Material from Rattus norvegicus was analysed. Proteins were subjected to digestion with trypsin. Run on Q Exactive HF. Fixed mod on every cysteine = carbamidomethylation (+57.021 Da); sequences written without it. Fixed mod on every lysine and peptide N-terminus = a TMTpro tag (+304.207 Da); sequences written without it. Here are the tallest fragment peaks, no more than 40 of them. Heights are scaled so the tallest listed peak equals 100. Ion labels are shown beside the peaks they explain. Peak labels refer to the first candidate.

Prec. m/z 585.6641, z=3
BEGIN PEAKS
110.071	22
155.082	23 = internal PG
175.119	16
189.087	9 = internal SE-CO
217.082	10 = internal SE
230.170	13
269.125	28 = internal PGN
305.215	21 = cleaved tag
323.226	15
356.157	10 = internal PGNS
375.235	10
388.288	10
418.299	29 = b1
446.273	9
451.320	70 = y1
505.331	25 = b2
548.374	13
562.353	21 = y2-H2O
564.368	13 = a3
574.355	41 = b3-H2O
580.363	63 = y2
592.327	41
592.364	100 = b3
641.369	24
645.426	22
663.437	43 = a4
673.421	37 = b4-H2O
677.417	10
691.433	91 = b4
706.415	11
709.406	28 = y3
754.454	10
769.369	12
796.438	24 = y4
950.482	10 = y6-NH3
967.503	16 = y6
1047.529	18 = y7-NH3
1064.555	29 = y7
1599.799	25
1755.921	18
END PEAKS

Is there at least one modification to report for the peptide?
No, none.

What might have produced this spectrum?
* ISSVPGNSEEK (99%)